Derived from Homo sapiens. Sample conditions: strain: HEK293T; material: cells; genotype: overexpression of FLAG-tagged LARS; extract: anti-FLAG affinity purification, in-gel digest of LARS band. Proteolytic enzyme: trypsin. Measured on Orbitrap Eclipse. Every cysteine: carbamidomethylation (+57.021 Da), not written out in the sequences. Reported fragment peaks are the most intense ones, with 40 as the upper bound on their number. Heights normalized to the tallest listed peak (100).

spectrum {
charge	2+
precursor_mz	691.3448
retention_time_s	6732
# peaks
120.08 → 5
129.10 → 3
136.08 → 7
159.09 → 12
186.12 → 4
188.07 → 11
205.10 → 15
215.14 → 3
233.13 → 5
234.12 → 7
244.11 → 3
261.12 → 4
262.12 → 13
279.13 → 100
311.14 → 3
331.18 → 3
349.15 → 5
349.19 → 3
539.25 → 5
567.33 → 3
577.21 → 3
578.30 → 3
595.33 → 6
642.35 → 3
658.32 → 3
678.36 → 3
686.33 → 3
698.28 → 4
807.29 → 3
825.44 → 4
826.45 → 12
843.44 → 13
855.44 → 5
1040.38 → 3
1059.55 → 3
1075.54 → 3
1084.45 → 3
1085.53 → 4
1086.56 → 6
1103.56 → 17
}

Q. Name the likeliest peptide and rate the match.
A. GKYFVTFPYPY, 0.99

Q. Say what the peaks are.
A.
Imm-F: 120.08
Imm-Y: 136.08
b2: 186.12
y2-18: 261.12
y2: 279.13
b3: 349.19
y4: 539.25
a5: 567.33
b5-17: 578.30
b5: 595.33
b6-18: 678.36
b7-18: 825.44
b7: 843.44
b9: 1103.56

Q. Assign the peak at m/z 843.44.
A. That peak, m/z 843.44, is b7: the first 7 residues (GKYFVTF), charge 1+.

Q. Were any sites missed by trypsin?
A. Yes: after K2 (1 in all).

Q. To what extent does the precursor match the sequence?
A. The m/z calculates to 691.3450, so the error is -0.3 ppm.

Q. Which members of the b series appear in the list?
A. b2, b3, b5, b7 and b9.